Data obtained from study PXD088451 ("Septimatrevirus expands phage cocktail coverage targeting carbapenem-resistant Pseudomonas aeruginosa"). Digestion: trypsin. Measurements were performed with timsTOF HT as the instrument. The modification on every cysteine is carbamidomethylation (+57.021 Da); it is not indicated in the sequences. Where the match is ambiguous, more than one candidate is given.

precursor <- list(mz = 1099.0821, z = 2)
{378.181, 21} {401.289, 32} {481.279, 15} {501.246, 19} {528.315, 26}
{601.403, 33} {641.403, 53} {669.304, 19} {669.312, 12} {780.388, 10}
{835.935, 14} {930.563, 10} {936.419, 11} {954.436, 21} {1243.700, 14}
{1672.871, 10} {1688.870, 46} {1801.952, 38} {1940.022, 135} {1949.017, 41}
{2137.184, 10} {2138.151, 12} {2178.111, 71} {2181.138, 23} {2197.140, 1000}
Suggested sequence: FTFICN(deam)GLAQNTEVTVLLR
Match probability: 0.85
Next best: another sequence or form (0.15)
PTMs: deamidation on N6
Monoisotopic mass: 2196.1249 Da
Error: +11.3 ppm
Explained intensity: 77%
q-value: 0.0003
Neutral mass: 2196.150 Da
Ions assigned:
y(3)	401.289
y(5)	601.403
y(8)	930.563
y(11)	1243.700
y(15)	1688.870
y(16)	1801.952
y(17)	1949.017
b(5)	669.304
b(8)	954.436
y(15)-H2O^2+	835.935
b(3)-H2O	378.181
b(8)-H2O	936.419
p	2197.140